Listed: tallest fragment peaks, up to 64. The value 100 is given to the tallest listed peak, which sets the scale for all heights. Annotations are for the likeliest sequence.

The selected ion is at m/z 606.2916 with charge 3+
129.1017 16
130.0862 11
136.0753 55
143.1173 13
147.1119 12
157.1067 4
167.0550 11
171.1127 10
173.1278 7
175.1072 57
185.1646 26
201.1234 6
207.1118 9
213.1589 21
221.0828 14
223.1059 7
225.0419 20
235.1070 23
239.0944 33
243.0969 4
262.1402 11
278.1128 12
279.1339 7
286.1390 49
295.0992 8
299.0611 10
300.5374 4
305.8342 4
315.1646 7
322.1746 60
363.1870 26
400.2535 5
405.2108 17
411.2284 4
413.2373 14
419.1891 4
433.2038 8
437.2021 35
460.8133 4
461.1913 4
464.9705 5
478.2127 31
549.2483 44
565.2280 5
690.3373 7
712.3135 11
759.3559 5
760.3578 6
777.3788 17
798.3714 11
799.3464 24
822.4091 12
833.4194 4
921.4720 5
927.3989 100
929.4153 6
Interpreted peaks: {"y1 +K": 147.1119, "y2 +D": 262.1402, "y3 +T": 363.1870, "y4 +N(deam)": 478.2127, "y5 +A": 549.2483, "y6 +Y": 712.3135, "y7 +S": 799.3464, "y9 +GA": 927.3989, "b2 +IV": 213.1589, "b4 +EA": 413.2373, "b6 +YN": 690.3373, "b7 +S": 777.3788, "y1-18": 129.1017, "y1-17": 130.0862, "y4-17": 461.1913, "b7-18": 759.3559, "b7-17": 760.3578, "a2": 185.1646, "IG-28 internal": 143.1173, "IG internal": 171.1127, "SI-28 internal": 173.1278, "SI internal": 201.1234, "AY-28 internal": 207.1118, "AY internal": 235.1070, "YN internal": 278.1128, "NSI internal": 315.1646, "immonium Y": 136.0753}
Top hit: IVEAYNSIGASYAN(deam)TDK, probability 0.99
Mods: deamidation on N14 | Calculated mass: 1815.8527 Da | Error: +0.2 ppm | Explained intensity: 56% | Bond coverage: 12 of 16 | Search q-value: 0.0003 | Protein: Tetratricopeptide repeat-containing protein (SAMN05444388_1117, A0A1M5T6F1) | Location: 512-528 | Observed mass: 1815.853 Da | Order not shown by the fragments: I1-V2, E3-A4, Y5-N6, G9-A10

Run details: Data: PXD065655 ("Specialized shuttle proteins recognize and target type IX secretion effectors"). Material from Flavobacterium johnsoniae was analysed. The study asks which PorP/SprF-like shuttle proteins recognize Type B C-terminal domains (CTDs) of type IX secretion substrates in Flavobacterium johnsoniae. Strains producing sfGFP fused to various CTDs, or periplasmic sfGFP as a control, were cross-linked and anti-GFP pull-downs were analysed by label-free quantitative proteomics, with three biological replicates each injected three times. The sample: strain: CJ1827 (streptomycin-resistant derivative of ATCC 17061); material: cell lysate; medium: Casitone Yeast Extract (CYE); extract: anti-GFP co-immunoprecipitation after DSSO cross-linking. Cleaved with trypsin. Instrument: Q Exactive Plus. Charge deconvolution was applied to those fragments whose charge was readable.